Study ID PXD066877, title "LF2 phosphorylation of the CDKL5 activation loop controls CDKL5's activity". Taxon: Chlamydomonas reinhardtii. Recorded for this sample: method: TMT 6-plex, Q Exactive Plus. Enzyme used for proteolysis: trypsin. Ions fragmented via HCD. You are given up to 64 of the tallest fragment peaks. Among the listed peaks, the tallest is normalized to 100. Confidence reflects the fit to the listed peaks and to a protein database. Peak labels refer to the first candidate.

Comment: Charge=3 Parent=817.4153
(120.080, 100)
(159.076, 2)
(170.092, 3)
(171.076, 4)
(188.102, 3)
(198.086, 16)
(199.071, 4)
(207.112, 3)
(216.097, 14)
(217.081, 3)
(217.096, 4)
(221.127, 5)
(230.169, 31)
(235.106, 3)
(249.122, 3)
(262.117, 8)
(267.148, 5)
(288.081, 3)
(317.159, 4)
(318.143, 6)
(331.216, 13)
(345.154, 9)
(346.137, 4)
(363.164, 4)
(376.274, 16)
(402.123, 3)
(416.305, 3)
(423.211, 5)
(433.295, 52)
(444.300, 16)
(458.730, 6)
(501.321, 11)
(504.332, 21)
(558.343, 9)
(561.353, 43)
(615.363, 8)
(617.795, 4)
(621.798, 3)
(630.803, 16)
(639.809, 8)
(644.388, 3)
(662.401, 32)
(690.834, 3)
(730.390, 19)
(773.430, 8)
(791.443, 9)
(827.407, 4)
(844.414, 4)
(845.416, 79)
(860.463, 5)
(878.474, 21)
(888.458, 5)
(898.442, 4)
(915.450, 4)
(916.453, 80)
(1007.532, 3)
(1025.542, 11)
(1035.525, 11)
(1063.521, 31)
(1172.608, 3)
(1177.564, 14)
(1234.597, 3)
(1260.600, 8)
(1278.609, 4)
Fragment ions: 120.08 -> immonium F, 159.08 -> internal TG, 188.10 -> internal NT-CO, 198.09 -> internal NT-H2O, 199.07 -> internal SE-H2O, 207.11 -> internal FS-CO, 216.10 -> internal NT, 217.08 -> internal SE, 217.10 -> internal FS-H2O, 221.13 -> internal TF-CO, 230.17 -> intact tag, 235.11 -> internal FS, 249.12 -> internal TF, 262.12 -> internal FN, 288.08 -> internal GDD, 331.22 -> b1, 345.15 -> internal FNT-H2O, 363.16 -> internal FNT, 376.27 -> y1, 416.31 -> a2, 433.30 -> y2, 444.30 -> b2, 501.32 -> b3, 504.33 -> y3, 558.34 -> b4, 561.35 -> y4, 615.36 -> b5, 644.39 -> y5-H2O, 662.40 -> y5, 730.39 -> b6, 773.43 -> y6-H2O, 791.44 -> y6, 827.41 -> b7-H2O, 845.42 -> b7, 860.46 -> y7-H2O, 878.47 -> y7, 888.46 -> a8, 898.44 -> b8-H2O, 916.45 -> b8, 1007.53 -> y8-H2O, 1025.54 -> y8, 1035.53 -> a9, 1063.52 -> b9, 1172.61 -> y9, 1177.56 -> b10, 1260.60 -> b11-H2O, 1278.61 -> b11
Best match: [TMT6plex]-TIGGGDDAFNTFFSETGAGK[TMT6plex]
P(correct): 0.99
Formula: C103[13C]8H166N24[15N]2O36
Theoretical neutral mass: 2449.2167 Da
Error: +3.0 ppm
Matched intensity: 90%
Order not fixed by the main ion series: none